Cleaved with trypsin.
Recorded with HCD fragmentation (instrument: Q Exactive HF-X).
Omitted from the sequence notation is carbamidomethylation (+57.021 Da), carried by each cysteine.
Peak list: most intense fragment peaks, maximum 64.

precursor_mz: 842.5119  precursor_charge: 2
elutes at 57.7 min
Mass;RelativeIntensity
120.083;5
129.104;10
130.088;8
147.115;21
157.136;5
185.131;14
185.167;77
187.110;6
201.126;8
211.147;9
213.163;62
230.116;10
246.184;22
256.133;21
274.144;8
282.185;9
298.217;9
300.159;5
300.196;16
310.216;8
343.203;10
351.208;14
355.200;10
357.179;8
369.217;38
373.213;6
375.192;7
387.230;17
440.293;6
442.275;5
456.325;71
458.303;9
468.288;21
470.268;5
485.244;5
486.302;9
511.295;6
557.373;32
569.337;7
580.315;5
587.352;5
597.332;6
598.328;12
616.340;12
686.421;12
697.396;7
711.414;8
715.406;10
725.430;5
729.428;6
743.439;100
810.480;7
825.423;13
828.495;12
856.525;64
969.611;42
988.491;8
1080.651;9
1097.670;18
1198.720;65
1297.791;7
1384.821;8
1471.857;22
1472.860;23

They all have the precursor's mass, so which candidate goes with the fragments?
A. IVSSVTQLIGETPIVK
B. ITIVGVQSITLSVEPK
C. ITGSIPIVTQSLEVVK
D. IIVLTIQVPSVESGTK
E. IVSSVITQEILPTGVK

A

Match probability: 99%
Ions assigned:
129.104 y1-H2O
130.088 y1-NH3
147.115 y1
185.167 a2
187.110 VS internal
201.126 VT internal
211.147 PI internal
213.163 b2
230.116 TQ internal
246.184 y2
256.133 VSS-H2O internal
274.144 VSS internal
282.185 b3-H2O
300.159 IGE internal
300.196 b3
310.216 PIV internal
343.203 TQL internal
369.217 b4-H2O
373.213 VSSV internal
375.192 SSVT internal
387.230 b4
442.275 VTQL internal
456.325 y4
458.303 a5
468.288 b5-H2O
486.302 b5
557.373 y5
569.337 b6-H2O
587.352 b6
686.421 y6
697.396 b7-H2O
715.406 b7
725.430 y7-H2O
743.439 y7
810.480 b8-H2O
828.495 b8
856.525 y8
969.611 y9
1080.651 y10-NH3
1097.670 y10
1198.720 y11
1297.791 y12
1384.821 y13
1471.857 y14
1472.860 y14 13C